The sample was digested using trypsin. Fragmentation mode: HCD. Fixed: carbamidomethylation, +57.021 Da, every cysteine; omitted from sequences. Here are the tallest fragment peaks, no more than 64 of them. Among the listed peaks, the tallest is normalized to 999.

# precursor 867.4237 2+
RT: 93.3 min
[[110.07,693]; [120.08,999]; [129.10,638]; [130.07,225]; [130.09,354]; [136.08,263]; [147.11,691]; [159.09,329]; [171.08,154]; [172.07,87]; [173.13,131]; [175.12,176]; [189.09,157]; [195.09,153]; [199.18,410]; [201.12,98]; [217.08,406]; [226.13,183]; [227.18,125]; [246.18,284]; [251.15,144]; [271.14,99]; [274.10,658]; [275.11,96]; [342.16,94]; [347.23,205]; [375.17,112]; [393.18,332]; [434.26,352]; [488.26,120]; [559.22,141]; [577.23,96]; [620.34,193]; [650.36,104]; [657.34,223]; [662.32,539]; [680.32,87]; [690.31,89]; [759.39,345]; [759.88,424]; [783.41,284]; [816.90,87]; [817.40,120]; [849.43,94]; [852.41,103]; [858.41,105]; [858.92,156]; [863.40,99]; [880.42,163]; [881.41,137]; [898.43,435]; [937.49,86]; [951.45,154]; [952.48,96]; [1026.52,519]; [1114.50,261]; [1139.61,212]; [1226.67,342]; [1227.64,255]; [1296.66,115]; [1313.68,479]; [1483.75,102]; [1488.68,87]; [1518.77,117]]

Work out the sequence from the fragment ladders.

Charge 2+ and m/z 867.4237 put the neutral mass of the precursor at 1732.833 Da.

y series | from C-terminus | start H2O + H+ (19.018):
y1 147.11: +128.09 = K
y2 246.18: +99.07 = V
y3 347.23: +101.05 = T
y4 434.26: +87.03 = S
y5 620.34: +186.08 = W
y6 783.41: +163.07 = Y
y7 898.43: +115.02 = D
y8 1026.52: +128.09 = K
y9 1139.61: +113.09 = L/I
y11 1313.68: +174.07 = a gap consistent with S + S
From: last y ion; to: whole peptide (MH+); difference: 420.16 = a gap, left open

b ions, from the N-terminus, starting at a proton (1.007):
b2 217.08: +216.07 = maybe D + T, or E + S; order not shown
b3 274.10: +57.02 = G
b(n) 951.45: +677.35 = a gap, left open
b(n) 1114.50: +163.05 = Y

Between the cleavages of b 274.10 and y 1313.68, by the precursor mass: 147.07 = F

Together the steps give <216.07>GF<174.07>LKDYWSTVK, with each open stretch written as its mass. I and L are not distinguished.

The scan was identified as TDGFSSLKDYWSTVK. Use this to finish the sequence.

The gap of 216.07 is TD, calculated 216.075.
The gap of 174.07 is SS, calculated 174.064.
Whole peptide: calculated 1732.831 Da, measured 1732.833.

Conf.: confident, 99%
What each peak is: imm(F) (120.08) | y1-H2O (129.10) | y1-NH3 (130.09) | imm(Y) (136.08) | y1 (147.11) | imm(W) (159.09) | internal SL-CO (173.13) | a2 (189.09) | internal SL (201.12) | b2 (217.08) | y2 (246.18) | b3 (274.10) | y3 (347.23) | internal WST (375.17) | y4 (434.26) | b6-H2O (577.23) | y5 (620.34) | y11++ (657.34) | b7-H2O (690.31) | y13++ (759.39) | y13++ M+1 (759.88) | y6 (783.41) | y14++ (816.90) | y14++ M+1 (817.40) | p-H2O++ (858.41) | p-NH3++ (858.92) | y7-H2O (880.42) | y7-NH3 (881.41) | y7 (898.43) | b9 (951.45) | y8 (1026.52) | b10 (1114.50) | y9 (1139.61) | y10 (1226.67) | y11-NH3 (1296.66) | y11 (1313.68) | b13 (1488.68)